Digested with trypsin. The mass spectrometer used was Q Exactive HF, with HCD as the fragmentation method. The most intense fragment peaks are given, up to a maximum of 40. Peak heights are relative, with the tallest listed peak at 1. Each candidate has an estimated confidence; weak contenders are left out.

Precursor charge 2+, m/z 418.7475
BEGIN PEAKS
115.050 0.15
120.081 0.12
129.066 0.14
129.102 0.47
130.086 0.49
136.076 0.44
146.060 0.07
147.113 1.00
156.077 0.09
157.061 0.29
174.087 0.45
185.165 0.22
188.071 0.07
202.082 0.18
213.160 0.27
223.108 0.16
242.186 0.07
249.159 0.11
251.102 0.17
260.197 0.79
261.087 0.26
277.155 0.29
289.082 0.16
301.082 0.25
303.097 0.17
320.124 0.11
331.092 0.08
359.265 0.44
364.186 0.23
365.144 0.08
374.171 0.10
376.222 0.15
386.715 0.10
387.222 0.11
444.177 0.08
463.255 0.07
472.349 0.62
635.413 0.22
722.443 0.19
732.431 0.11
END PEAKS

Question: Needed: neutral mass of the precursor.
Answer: In daltons, 835.480, from (m/z − 1.00728) × 2.

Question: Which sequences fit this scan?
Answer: NSYLVIK
Estimated probability: 0.99
Alternatives: none in contention

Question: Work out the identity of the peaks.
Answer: [(147.113, "y1+"), (260.197, "y2+"), (359.265, "y3+"), (472.349, "y4+"), (635.413, "y5+"), (722.443, "y6+"), (202.082, "b2+"), (365.144, "b3+"), (129.102, "y1-H2O+"), (130.086, "y1-NH3+"), (242.186, "y2-H2O+"), (174.087, "a2+"), (185.165, "int(LV-CO)"), (213.160, "int(LV)"), (223.108, "int(SY-CO)"), (249.159, "int(YL-CO)"), (251.102, "int(SY)"), (277.155, "int(YL)"), (364.186, "int(SYL)"), (376.222, "int(YLV)"), (463.255, "int(SYLV)"), (136.076, "Imm-Y")]

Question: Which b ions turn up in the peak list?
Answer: b2 and b3.

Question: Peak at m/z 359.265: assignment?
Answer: That peak, m/z 359.265, is y3+: the last 3 residues (VIK), charge 1+.

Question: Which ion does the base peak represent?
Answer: The ion at m/z 147.113 is y1+, corresponding to the last residue (K), charge 1+.